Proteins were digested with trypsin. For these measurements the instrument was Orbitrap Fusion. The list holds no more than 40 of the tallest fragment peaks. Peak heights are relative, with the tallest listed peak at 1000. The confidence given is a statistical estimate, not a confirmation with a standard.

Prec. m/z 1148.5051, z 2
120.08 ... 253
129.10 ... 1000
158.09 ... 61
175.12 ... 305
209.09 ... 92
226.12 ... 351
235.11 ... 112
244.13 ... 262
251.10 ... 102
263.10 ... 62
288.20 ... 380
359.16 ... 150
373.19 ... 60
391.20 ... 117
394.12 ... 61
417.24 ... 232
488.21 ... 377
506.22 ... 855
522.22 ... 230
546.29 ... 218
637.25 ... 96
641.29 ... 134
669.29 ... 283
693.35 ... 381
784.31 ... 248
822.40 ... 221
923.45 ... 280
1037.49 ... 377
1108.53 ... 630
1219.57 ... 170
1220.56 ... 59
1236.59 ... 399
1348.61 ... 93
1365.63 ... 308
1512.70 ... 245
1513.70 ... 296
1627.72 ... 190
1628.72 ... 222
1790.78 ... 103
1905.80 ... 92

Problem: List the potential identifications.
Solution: FDKDYDFEQANTEFEELR [very strong, 99%]

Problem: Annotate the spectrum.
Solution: 120.08 Imm-F | 158.09 y1-NH3 | 175.12 y1 | 235.11 a2 | 244.13 internal-DK | 263.10 b2 | 288.20 y2 | 359.16 internal-DKD | 373.19 b3-H2O | 391.20 b3 | 394.12 internal-DYD | 417.24 y3 | 488.21 b4-H2O | 506.22 b4 | 522.22 internal-DKDY | 546.29 y4 | 641.29 a5 | 669.29 b5 | 693.35 y5 | 784.31 b6 | 822.40 y6 | 923.45 y7 | 1037.49 y8 | 1108.53 y9 | 1236.59 y10 | 1348.61 y11-NH3 | 1365.63 y11 | 1512.70 y12 | 1513.70 y12+i | 1627.72 y13 | 1628.72 y13+i | 1790.78 y14 | 1905.80 y15

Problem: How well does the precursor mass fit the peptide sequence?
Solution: That is an error of -0.5 ppm, since the calculated m/z is 1148.5057.

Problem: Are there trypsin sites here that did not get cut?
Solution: Cleavage did not occur after K3; the total is 1.